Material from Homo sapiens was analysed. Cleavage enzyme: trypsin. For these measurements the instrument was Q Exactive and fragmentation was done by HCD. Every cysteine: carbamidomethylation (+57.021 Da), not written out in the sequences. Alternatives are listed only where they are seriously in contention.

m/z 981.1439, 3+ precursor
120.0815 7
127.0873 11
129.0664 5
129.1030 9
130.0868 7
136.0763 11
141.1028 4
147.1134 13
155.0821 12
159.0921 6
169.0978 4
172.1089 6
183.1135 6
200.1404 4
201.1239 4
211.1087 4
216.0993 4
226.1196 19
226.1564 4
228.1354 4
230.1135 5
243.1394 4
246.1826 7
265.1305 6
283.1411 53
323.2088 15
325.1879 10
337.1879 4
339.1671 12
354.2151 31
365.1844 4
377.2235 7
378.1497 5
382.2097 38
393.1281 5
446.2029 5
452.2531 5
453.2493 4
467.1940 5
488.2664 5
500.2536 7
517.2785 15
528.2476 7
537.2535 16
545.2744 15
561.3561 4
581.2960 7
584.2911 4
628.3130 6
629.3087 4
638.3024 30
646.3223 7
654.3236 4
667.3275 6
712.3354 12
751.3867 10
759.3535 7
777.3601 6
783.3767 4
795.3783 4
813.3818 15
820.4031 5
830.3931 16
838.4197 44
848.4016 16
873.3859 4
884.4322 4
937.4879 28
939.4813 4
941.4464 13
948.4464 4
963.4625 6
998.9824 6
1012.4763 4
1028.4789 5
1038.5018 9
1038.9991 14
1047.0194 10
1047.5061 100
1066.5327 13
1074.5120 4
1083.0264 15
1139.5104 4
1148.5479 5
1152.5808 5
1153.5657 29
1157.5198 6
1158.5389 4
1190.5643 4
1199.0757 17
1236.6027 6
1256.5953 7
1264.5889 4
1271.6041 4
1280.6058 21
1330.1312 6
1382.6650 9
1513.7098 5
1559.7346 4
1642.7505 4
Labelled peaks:
- 147.1134: y1
- 246.1826: y2
- 377.2235: y3
- 537.2535: y4
- 638.3024: y5
- 751.3867: y6
- 838.4197: y7
- 937.4879: y8
- 1066.5327: y9
- 1153.5657: y10
- 1382.6650: y12
- 1513.7098: y13
- 1642.7505: y14
- 998.9824: y17++
- 1047.5061: y18++
- 1083.0264: y19++
- 1148.5479: y20++
- 1199.0757: y21++
- 1280.6058: y22++
- 1330.1312: y23++
- 155.0821: b2
- 283.1411: b3
- 382.2097: b4
- 545.2744: b5
- 646.3223: b6
- 777.3601: b7
- 848.4016: b8
- 1559.7346: b14
- 129.1030: y1-H2O
- 130.0868: y1-NH3
- 820.4031: y7-H2O
- 1264.5889: y11-NH3
- 941.4464: y16-H2O++
- 1038.5018: y18-H2O++
- 1038.9991: y18-NH3++
- 1074.5120: y19-NH3++
- 1190.5643: y21-NH3++
- 1271.6041: y22-H2O++
- 265.1305: b3-H2O
- 365.1844: b4-NH3
- 528.2476: b5-NH3
- 628.3130: b6-H2O
- 759.3535: b7-H2O
- 830.3931: b8-H2O
- 127.0873: a2
- 354.2151: a4
- 517.2785: a5
- 141.1028: internal AP-CO
- 169.0978: internal AP
- 183.1135: internal SI-H2O
- 200.1404: internal QV-CO
- 201.1239: internal SI
- 216.0993: internal QS
- 226.1196: internal PQ
- 226.1564: internal PK
- 228.1354: internal QV
- 230.1135: internal TQ
- 323.2088: internal PPK
- 325.1879: internal PQV
- 393.1281: internal TCM
- 452.2531: internal PPKE
- 581.2960: internal PPKEE
- 712.3354: internal PPKEEM
- 136.0763: imm(Y)
First choice: GPQVYTMAPPKEEMTQSQ(deam)VSITCMVK, probability 90%
Molecular formula: C125H205N31O42S4
Calculated mass: 2940.3741 Da
Error: +12.1 ppm
Matched intensity: 81%
Bonds covered: 21 of 25
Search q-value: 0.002
Precursor neutral mass: 2940.410 Da